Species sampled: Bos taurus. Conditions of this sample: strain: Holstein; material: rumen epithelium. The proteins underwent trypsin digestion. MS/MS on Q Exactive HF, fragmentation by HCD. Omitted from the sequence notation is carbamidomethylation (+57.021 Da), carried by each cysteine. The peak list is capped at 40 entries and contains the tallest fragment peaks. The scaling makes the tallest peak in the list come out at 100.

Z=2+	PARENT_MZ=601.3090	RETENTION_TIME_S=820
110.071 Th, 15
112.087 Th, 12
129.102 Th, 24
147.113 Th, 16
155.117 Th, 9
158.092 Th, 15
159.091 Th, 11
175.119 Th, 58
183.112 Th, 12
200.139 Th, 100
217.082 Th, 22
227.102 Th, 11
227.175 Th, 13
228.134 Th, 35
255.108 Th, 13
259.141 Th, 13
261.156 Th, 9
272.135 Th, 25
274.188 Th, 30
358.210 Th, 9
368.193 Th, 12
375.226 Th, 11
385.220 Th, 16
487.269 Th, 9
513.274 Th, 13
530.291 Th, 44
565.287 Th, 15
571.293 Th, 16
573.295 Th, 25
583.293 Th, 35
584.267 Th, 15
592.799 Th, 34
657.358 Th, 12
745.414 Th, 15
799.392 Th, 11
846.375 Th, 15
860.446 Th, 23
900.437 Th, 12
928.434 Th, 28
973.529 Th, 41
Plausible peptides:
- RDEAVVEEVR (99%)
Error: -5.3 ppm
Share of listed intensity explained: 30%
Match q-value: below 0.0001
Source protein: Filamin-binding LIM protein 1 (FBLIM1, Q1JQB5)
Taxon: Bos taurus
Neutral mass: 1200.603 Da
Stretches of unproven order: R1-D2, E3-E7
Assignments: imm(R-NH3) (112.087), y(1)-NH3 (158.092), y(1) (175.119), b(2)-NH3 (255.108), b(2) (272.135), y(2) (274.188), y(3)-H2O (385.220), prec-NH3++ (592.799), b(7) (799.392), a(8) (900.437), b(8) (928.434)